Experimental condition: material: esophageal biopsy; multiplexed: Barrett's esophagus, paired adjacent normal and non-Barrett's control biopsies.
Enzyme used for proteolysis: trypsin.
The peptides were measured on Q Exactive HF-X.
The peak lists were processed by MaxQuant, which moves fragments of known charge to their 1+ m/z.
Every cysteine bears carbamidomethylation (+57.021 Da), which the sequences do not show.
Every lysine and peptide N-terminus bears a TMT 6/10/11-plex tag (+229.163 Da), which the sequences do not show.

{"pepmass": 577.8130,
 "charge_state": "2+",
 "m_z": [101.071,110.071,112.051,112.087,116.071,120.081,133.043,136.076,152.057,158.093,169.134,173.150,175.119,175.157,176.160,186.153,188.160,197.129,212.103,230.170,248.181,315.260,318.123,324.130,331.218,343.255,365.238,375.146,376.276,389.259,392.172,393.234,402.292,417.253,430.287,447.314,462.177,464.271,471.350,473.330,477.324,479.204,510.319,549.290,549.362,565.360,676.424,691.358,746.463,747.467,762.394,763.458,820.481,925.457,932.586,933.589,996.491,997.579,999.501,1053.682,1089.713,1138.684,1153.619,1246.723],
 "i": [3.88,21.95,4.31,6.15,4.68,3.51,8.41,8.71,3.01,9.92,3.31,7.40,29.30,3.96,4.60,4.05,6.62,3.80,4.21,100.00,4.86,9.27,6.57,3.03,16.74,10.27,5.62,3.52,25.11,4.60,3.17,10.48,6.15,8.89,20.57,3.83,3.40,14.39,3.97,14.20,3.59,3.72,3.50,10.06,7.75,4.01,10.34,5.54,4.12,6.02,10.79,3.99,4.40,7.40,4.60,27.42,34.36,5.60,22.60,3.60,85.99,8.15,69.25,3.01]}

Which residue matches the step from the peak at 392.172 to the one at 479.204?
The residue matching the gap of 87.032 is serine (S), residue mass 87.032.

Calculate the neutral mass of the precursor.
1153.611 Da, calculated as (m/z − 1.00728) × 2.

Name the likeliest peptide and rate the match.
YALVSGCR
ID confidence: confident

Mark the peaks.
230.17  intact tag
175.12  y1
464.27  b2
762.39  y7
393.23  b1
676.42  b4
158.09  y1-NH3
136.08  immonium Y
133.04  immonium C(cam)
549.36  a3
318.12  y2-NH3
112.09  immonium R-NH3
365.24  a1
691.36  y6
820.48  b6
763.46  b5
479.20  y4
375.15  y3-NH3
462.18  y4-NH3
392.17  y3

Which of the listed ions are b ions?
b1, b2, b4, b5 and b6.